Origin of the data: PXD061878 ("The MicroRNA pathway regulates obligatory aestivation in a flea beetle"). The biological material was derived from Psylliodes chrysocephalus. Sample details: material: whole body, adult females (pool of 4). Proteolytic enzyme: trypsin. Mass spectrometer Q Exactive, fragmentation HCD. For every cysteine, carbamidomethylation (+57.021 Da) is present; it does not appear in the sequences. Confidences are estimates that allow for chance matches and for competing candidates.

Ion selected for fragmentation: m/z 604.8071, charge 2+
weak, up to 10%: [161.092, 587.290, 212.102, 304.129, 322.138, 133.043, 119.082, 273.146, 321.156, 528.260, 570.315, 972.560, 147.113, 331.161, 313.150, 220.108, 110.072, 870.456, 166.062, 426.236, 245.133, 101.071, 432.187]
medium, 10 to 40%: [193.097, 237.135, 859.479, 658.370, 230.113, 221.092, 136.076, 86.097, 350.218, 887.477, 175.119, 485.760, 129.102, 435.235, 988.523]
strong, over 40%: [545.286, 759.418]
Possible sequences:
1. GYTQTLPLCR: 99%
PTMs: only the fixed ones; Calculated mass: 1207.6019 Da; Precursor mass error: -1.9 ppm; Bonds covered: 6 of 9; Order not shown by the fragments: G1-Y2, P7-C9
Assigned peaks: 175.12 is y1, 545.29 is y4, 658.37 is y5, 759.42 is y6, 887.48 is y7, 988.52 is y8, 221.09 is b2, 322.14 is b3, 528.26 is y4-NH3, 870.46 is y7-NH3, 435.24 is y7-H2O 2+, 485.76 is y8-H2O 2+, 304.13 is b3-H2O, 432.19 is b4-H2O, 193.10 is a2, 212.10 is int. TQ-H2O, 230.11 is int. TQ, 313.15 is int. TQT-H2O, 331.16 is int. TQT, 86.10 is imm. L/I, 101.07 is imm. Q, 133.04 is imm. C(cam), 136.08 is imm. Y